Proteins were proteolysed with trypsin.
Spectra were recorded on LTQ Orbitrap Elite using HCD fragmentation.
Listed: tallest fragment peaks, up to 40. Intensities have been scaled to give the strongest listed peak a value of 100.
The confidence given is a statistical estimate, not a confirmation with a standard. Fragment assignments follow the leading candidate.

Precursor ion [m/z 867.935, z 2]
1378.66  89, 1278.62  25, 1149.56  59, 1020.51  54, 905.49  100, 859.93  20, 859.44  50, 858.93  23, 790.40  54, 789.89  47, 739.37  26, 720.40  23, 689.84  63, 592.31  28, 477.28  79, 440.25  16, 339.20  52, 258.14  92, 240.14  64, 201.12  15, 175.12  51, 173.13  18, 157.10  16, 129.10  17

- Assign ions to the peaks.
  y_1 +R (175.12); y_4 +SSK (477.28); y_5 +D (592.31); y_6 +K (720.40); y_8 +GQ (905.49); y_9 +D (1020.51); y_10 +E (1149.56); y_12 +TQ (1378.66); y_12++ (689.84); y_13++ +V (739.37); y_14++ +T (789.89); b_2 +GV (157.10); b_3 +T (258.14); b_3-H2O (240.14); b_4-H2O (339.20); b_5-H2O (440.25); a_2 (129.10); prec-H2O++ (858.93); prec-NH3++ (859.44); int. VT-CO (173.13); int. VT (201.12); y_14++ isotope (790.40)

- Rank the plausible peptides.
  1. GVTVTQEDGQKDSSKR | very strong

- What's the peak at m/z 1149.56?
  That's y_10 at m/z 1149.56, in other words the last 10 residues (EDGQKDSSKR), charge 1+.